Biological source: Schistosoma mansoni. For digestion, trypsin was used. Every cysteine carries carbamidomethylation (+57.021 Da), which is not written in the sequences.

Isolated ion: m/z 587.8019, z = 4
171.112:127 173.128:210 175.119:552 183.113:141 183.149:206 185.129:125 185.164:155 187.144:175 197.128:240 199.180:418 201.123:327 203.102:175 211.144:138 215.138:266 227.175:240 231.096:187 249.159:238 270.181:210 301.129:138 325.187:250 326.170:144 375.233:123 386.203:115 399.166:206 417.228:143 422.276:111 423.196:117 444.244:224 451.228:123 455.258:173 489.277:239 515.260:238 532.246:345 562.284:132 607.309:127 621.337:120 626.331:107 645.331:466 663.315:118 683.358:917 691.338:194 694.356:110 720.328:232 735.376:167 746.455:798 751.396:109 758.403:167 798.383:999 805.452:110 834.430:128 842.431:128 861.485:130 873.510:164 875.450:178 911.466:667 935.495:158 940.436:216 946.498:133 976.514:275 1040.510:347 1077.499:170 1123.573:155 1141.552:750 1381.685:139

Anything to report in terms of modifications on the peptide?
None.

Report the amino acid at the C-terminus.
Arginine, R.

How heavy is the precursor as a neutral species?
2347.178 Da, which is the difference m/z − 1.00728 multiplied by 4.

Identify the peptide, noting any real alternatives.
SDKIPLNYYITEIDGHNTVR
Conf.: secure

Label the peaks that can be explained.
175.119: y1
325.187: int. PLN
375.233: y3
423.196: int. IDGH
444.244: b4
489.277: y4
626.331: y5
683.358: y6
751.396: b7-NH3
798.383: y7
911.466: y8
1040.510: y9
1141.552: y10
Likely co-fragmented peptide: VGIIGGSGFDDPNLFKK (3+, m/z 588.65): b3 270.181, y3 422.276, y6 746.455, y7 861.485, y8 976.514, y9 1123.573